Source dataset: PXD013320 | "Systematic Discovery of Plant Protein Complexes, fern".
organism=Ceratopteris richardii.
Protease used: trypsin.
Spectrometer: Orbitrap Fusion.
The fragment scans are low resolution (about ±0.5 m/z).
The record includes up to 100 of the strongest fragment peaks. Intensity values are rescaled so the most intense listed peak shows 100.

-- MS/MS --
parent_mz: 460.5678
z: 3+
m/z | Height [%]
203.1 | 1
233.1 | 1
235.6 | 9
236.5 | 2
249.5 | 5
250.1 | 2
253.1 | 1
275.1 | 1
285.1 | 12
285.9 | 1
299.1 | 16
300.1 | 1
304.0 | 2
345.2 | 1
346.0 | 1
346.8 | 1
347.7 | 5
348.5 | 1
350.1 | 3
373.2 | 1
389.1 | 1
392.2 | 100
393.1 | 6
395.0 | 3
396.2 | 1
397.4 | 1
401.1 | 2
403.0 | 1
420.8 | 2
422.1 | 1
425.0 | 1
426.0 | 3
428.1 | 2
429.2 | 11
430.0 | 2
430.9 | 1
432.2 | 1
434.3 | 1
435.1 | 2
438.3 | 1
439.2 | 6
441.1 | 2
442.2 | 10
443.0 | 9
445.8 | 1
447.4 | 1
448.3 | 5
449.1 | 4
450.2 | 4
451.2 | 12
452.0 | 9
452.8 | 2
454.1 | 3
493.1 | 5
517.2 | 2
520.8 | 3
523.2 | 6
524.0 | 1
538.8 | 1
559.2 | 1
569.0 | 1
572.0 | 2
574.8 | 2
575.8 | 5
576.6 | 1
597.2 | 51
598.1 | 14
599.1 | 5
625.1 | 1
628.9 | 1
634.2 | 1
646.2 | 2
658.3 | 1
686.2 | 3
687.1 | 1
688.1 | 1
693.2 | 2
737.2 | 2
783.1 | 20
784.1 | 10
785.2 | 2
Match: M[+15.9949]RPPVPYQYGR, probability 99%
PTMs: oxidation on M1
Elemental formula: C62H94N18O16S
Monoisotopic mass: 1378.6816 Da
Mass error: -0.0 ppm
Cleavages seen: 7 of 10
Observed mass: 1378.682 Da
Stretches of unproven order: M1-P3, G10-R11
Assignments:
ion	m/z
y6++	392.2
b5	597.2
y6	783.1
b5++	299.1
b5 M+1	598.1
b7++	429.2
y6 M+1	784.1
y7++	442.2
y4	523.2
b8++	493.1
b6++	347.7
b4++	249.5
y3	395.0
y5	686.2
b9++	574.8
b3	401.1
y4 M+1	524.0
y5 M+1	687.1